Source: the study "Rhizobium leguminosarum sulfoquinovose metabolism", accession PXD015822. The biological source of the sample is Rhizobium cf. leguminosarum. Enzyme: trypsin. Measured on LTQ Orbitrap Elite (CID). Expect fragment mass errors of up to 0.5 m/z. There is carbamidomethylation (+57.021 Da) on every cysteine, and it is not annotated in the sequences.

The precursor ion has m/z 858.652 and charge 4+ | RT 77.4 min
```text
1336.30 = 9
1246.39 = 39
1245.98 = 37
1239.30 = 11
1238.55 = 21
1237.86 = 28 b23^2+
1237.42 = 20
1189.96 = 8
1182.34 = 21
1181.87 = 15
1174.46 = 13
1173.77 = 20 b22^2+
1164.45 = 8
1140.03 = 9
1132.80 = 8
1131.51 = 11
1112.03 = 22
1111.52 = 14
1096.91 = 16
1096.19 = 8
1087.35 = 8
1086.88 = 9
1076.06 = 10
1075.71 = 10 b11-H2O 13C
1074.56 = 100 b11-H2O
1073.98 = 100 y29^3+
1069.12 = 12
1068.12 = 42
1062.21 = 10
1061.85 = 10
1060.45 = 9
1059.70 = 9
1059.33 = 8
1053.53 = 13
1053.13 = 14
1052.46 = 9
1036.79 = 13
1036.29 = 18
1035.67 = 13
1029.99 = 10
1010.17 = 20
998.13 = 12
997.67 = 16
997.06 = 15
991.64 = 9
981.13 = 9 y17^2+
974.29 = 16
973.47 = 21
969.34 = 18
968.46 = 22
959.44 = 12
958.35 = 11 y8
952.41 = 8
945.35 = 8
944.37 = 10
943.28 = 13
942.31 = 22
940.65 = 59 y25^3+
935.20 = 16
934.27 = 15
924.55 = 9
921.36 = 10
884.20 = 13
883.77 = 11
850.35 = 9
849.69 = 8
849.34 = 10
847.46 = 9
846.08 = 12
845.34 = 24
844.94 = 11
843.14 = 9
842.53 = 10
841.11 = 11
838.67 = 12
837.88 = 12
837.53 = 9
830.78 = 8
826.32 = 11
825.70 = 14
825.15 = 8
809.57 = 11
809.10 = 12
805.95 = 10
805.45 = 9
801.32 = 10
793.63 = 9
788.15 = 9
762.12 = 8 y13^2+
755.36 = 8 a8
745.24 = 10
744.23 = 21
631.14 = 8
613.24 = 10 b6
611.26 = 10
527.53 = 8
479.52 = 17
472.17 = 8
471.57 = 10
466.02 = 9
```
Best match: VLDDAVGIDHGFMTTIHSYTGDQPTLDTM(ox)HK (confidence 65%); VLDDAVGIDHGFM(ox)TTIHSYTGDQPTLDTMHK (confidence 30%)
Localization is not certain.
Measured neutral mass: 3430.579 Da